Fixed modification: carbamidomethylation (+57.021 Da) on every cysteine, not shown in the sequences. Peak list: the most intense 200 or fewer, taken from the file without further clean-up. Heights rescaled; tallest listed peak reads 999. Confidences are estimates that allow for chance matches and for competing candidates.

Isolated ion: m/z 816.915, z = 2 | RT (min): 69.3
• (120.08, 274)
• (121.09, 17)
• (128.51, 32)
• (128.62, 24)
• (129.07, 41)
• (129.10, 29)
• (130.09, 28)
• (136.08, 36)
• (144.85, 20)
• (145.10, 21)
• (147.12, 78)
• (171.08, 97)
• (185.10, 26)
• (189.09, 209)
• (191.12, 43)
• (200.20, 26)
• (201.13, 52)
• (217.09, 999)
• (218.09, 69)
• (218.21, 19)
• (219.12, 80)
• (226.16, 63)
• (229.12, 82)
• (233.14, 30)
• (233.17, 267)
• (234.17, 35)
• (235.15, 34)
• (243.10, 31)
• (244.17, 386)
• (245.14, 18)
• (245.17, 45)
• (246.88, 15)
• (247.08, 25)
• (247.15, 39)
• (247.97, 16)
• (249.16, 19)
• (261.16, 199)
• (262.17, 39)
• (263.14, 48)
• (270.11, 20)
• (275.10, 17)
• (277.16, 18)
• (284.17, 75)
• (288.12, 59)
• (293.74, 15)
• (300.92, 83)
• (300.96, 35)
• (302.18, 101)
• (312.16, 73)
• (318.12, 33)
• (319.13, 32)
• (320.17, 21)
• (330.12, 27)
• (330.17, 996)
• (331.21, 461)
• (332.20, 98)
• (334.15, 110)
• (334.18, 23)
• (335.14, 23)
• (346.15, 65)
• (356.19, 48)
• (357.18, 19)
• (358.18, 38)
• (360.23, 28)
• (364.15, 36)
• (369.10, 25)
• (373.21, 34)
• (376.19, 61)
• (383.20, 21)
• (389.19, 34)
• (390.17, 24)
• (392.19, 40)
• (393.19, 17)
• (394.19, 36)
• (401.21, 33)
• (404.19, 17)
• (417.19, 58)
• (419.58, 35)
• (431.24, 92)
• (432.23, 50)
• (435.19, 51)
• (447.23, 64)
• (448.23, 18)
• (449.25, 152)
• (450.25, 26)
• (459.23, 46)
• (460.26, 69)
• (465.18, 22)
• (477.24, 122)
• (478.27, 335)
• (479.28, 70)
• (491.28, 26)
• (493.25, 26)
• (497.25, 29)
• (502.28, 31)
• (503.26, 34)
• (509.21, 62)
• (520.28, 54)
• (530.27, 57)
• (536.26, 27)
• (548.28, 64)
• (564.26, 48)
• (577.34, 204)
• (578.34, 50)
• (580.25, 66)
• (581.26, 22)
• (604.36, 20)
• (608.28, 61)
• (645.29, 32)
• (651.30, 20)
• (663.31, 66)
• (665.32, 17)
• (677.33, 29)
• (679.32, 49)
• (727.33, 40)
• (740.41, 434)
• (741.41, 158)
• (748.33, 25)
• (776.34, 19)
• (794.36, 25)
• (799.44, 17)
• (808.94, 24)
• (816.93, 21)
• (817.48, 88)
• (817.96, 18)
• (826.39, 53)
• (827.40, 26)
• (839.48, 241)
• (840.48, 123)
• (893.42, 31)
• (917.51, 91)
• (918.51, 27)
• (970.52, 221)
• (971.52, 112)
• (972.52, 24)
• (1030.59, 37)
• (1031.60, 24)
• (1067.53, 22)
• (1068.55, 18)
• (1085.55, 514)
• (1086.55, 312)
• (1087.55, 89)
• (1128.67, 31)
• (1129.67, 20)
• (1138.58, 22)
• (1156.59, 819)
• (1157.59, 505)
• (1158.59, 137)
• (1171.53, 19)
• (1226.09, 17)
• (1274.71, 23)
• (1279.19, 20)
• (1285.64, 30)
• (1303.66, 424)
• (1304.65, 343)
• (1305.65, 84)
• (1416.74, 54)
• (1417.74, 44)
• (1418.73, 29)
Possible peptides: {"TDLFADMVYVFSPK": "high"}
Mods: none; Formula: C77H113N15O22S; Theoretical neutral mass: 1631.7905 Da; Share of listed intensity explained: 82%; Protein's organism: Brochothrix thermosphacta; Order taken from the database: T1-D2
Assignments:
* 217.09 = b2
* 330.17 = b3
* 1156.59 = y10
* 1085.55 = y9
* 1157.59 = y10 M+1
* 331.21 = y3
* 740.41 = y6
* 1303.66 = y11
* 244.17 = y2
* 1304.65 = y11 M+1
* 478.27 = y4
* 1086.55 = y9 M+1
* 120.08 = immonium F
* 233.17 = internal-LF-CO
* 839.48 = y7
* 970.52 = y8
* 189.09 = a2
* 577.34 = y5
* 261.16 = internal-LF
* 741.41 = y6 M+1
* 449.25 = a4
* 1158.59 = y10 M+2
* 840.48 = y7 M+1
* 477.24 = b4
* 971.52 = y8 M+1
* 334.15 = internal-FAD
* 302.18 = a3
* 332.20 = internal-LFA
* 431.24 = internal-VFSP
* 1087.55 = y9 M+2
* 229.12 = internal-DL
* 219.12 = internal-FA
* 147.12 = y1
* 312.16 = b3-H2O
* 479.28 = y4 M+1
* 460.26 = y4-H2O
* 218.09 = b2 M+1
* 663.31 = b6
* 346.15 = internal-DMV
* 548.28 = b5
* 447.23 = internal-DLFA
* 226.16 = y2-H2O
* 509.21 = internal-DMVY
* 376.19 = internal-DLF
* 417.19 = internal-ADMV
* 530.27 = b5-H2O
* 520.28 = a5
* 1416.74 = y12
* 201.13 = internal-DL-CO
* 578.34 = y5 M+1
* 263.14 = internal-VY
* 459.23 = b4-H2O
* 245.17 = y2 M+1
* 1417.74 = y12 M+1
* 191.12 = internal-FA-CO
* 247.15 = internal-VF
* 262.17 = internal-LF M+1
* 136.08 = immonium Y
* 394.19 = internal-MVY
* 234.17 = internal-LF-CO M+1
* 235.15 = internal-VY-CO
* 318.12 = internal-ADM
* 645.29 = b6-H2O
* 893.42 = b8
* 1285.64 = y11-H2O
* 129.10 = y1-H2O
* 1418.73 = y12 M+2
* 497.25 = internal-YVFS
* 130.09 = y1-NH3
* 185.10 = internal-SP
* 247.08 = internal-DM
* 972.52 = y8 M+2
* 334.18 = internal-VFS
* 465.18 = internal-FADM
* 1138.58 = y10-H2O
* 1067.53 = y9-H2O
* 776.34 = b7-H2O
* 448.23 = internal-DLFA M+1
* 121.09 = immonium F M+1

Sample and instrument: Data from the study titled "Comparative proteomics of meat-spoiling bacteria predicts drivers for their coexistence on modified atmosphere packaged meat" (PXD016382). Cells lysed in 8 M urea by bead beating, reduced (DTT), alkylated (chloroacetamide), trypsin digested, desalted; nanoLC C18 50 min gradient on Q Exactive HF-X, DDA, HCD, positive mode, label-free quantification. Conditions of this sample: material: bacterial cells; medium: meat simulation medium; time: exponential growth phase. Digestion protease: trypsin. MS instrument: Q Exactive HF-X | fragmentation: HCD.